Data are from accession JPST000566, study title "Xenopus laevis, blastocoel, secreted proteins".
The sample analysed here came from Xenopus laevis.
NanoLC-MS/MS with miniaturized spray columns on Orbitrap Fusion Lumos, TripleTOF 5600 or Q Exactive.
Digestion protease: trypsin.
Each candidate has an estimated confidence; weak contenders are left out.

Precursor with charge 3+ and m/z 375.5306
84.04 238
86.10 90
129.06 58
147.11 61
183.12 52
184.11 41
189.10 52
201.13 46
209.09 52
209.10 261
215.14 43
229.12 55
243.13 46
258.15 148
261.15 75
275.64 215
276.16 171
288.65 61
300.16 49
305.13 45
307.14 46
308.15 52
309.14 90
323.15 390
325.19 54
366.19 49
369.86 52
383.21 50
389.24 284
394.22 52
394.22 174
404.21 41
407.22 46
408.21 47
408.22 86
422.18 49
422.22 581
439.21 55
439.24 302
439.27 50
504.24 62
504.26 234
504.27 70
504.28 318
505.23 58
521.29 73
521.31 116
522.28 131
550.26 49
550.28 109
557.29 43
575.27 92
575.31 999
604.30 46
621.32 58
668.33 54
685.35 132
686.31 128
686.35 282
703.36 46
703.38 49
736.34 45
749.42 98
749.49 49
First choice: AHNVQADLEK 99%
Calculated monoisotopic mass: 1123.5622 Da
Mass error: +6.9 ppm
Matched intensity: 59%
Cleavages seen: 8 of 9
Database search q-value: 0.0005
Observed mass: 1123.570 Da
Stretches of unproven order: A1-H2
Peak annotations: [(84.04, "imm. E-H2O"), (86.10, "imm. L/I"), (147.11, "y1"), (209.10, "b2"), (229.12, "int. DL"), (258.15, "y2-H2O"), (275.64, "b5++"), (276.16, "y2"), (300.16, "int. ADL"), (323.15, "b3"), (369.86, "prec-NH3+++"), (389.24, "y3"), (394.22, "a4"), (404.21, "b4-H2O"), (422.22, "b4"), (504.27, "y4"), (522.28, "a5"), (550.28, "b5"), (557.29, "y5-H2O"), (575.31, "y5"), (621.32, "b6"), (685.35, "y6-H2O"), (686.35, "y6-NH3"), (703.36, "y6"), (736.34, "b7")]